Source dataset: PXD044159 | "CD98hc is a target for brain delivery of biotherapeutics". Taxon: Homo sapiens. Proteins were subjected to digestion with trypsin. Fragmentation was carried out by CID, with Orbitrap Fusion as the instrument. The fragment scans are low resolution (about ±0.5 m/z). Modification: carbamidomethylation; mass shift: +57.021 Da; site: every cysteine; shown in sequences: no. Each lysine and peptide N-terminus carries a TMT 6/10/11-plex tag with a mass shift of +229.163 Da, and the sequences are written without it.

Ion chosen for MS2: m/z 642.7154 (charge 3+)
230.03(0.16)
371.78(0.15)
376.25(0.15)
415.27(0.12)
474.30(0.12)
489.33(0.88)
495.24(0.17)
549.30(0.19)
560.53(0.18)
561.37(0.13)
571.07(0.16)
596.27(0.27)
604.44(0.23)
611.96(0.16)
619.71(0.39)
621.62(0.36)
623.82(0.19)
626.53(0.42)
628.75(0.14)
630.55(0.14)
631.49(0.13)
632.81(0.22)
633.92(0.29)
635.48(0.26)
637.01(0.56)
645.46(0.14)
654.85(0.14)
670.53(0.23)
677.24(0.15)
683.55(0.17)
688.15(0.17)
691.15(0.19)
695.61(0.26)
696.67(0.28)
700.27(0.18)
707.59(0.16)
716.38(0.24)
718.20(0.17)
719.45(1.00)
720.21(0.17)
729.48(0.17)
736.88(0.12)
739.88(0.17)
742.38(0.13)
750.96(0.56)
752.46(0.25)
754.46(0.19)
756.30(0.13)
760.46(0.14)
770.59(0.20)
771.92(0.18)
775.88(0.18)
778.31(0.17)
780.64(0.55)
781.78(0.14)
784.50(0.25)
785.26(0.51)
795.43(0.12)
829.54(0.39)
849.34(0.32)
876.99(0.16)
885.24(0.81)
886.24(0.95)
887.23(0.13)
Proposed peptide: HQFVLSRPQDLK
Probability correct: 0.98
Modified residues: only the fixed ones
Chemical formula: C82[13C]8H146N22[15N]2O22
Error: -0.5 ppm
Bonds covered: 6 of 11
Protein: SH3 domain-binding protein 4 (SH3BP4, Q9P0V3)
Location: 527-538
Precursor neutral mass: 1925.124 Da
Interpreted peaks: 719.45 [b10++], 489.33 [y2], 637.01 [precursor-H2O+++], 780.64 [y11++], 829.54 [y5], 716.38 [y10++], 604.44 [y3], 549.30 [b7++], 775.88 [b11++], 495.24 [b2], 376.25 [y1]